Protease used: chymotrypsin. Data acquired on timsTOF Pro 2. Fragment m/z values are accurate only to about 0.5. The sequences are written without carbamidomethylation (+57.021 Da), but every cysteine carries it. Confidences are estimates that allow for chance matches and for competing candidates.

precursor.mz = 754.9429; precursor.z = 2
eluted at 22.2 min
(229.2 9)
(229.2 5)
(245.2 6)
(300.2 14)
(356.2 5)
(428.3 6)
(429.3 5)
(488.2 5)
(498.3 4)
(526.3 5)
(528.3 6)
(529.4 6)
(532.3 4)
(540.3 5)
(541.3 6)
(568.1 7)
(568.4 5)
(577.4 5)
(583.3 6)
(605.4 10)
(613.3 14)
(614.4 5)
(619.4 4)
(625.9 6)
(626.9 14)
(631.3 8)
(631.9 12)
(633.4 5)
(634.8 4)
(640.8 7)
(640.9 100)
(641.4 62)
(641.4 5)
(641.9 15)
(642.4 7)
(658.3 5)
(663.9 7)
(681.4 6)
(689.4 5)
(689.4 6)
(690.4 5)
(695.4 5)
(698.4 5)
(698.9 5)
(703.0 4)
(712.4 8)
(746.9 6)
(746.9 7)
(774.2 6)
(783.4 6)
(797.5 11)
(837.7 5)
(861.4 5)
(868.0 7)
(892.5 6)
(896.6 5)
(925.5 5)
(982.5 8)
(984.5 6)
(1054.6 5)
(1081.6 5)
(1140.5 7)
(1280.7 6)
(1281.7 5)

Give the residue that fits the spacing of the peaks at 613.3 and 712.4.
A gap of 99.1 fits valine (V), residue mass 99.1.

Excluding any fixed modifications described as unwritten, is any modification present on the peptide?
No, there is none to report.

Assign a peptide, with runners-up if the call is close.
ALNGKEVAAQVKAPL
Confidence: very high, 99%
Other candidates: n/a

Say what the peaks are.
y2+: 229.2
y3+: 300.2
y4+: 428.3
y8+: 797.5
y9+: 896.6
y11++: 577.4
b4+: 356.2
b6+: 613.3
b7+: 712.4
b8+: 783.4
b10+: 982.5
b11+: 1081.6
b12++: 605.4
b13+: 1280.7
b13++: 640.9
b7-NH3+: 695.4
b13-H2O++: 631.9
b6+ M+1: 614.4
b13+ M+1: 1281.7

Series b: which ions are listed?
b4, b6, b7, b8, b10, b11, b12 and b13.

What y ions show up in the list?
y2, y3, y4, y8, y9 and y11.